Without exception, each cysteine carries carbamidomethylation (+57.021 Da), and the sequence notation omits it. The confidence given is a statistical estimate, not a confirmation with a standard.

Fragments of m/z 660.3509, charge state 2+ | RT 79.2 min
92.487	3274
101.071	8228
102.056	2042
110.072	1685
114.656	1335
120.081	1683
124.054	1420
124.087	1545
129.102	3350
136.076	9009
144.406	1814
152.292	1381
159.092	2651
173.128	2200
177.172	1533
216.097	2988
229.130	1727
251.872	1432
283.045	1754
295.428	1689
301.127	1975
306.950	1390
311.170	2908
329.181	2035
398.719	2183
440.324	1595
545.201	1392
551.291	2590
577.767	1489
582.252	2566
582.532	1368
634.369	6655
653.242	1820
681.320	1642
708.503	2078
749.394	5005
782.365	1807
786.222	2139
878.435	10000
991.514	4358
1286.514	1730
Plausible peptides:
1. ISQIEDGAFLAR	highly likely
Formula: C58H94N16O19
Calculated monoisotopic mass: 1318.6881 Da
Precursor error: -0.7 ppm
Matched intensity: 44%
Cleavages seen: 4 of 11
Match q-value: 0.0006
Peaks accounted for: 101.071: immonium Q, 102.056: immonium E, 120.081: immonium F, 173.128: a2+, 229.130: y2-NH3+, 311.170: b3-H2O+, 329.181: b3+, 551.291: y10-H2O++, 634.369: y6+, 749.394: y7+, 878.435: y8+, 991.514: y9+

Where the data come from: Species of origin: Sparus aurata. Recorded for this sample: material: liver; trial: overcrowding; time: 54 days. The digesting enzyme was trypsin. MS/MS acquired on Q Exactive.